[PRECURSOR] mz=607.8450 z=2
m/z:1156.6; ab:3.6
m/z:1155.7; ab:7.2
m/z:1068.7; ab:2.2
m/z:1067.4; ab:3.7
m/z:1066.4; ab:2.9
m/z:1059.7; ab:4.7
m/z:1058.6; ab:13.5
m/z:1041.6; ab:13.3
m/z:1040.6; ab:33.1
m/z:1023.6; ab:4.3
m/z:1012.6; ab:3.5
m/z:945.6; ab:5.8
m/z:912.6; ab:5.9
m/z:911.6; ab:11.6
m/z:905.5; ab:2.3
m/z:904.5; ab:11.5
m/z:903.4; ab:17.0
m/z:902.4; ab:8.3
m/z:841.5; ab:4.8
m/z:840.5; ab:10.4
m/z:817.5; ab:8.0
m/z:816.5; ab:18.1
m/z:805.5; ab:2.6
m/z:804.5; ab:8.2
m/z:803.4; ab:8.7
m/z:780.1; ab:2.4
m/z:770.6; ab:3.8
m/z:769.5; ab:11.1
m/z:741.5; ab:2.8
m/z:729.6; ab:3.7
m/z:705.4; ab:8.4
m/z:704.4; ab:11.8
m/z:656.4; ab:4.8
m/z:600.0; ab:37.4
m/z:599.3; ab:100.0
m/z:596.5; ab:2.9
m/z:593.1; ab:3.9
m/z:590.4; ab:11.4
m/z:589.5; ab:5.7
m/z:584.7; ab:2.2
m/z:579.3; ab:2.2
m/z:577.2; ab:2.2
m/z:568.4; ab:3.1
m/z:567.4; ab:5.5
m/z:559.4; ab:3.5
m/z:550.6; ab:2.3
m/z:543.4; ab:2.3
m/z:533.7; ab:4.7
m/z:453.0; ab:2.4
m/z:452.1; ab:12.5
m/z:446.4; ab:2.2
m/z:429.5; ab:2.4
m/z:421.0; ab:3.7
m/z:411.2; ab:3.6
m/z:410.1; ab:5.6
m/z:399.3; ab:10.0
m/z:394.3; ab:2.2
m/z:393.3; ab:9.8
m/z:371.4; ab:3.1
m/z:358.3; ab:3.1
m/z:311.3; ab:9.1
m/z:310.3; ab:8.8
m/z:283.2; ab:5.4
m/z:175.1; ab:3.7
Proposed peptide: RIESGLIAAER
Match probability: 99%
Modifications: none
Molecular formula: C51H91N17O17
Precursor error: -2.0 ppm
Backbone bonds with an ion: 10 of 10
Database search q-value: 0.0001
Observed mass: 1213.675 Da
Fragment annotation:
175.1 y1
371.4 a3
399.3 b3
446.4 y4
543.4 b5
559.4 y5
599.3 prec-18^2+
656.4 b6
729.6 y7
741.5 a7
769.5 b7
770.6 b7 iso1
816.5 y8
817.5 y8 iso1
840.5 b8
841.5 b8 iso1
911.6 b9
912.6 b9 iso1
945.6 y9
1012.6 a10
1023.6 b10-17
1040.6 b10
1058.6 y10
1059.7 y10 iso1

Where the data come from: Species listed for the study: Bathymodiolus thermophilus and Bathymodiolus azoricus. Sample conditions: material: gill tissue. The digestion used trypsin. Fragments were measured at unit resolution, so match them within 0.5 m/z.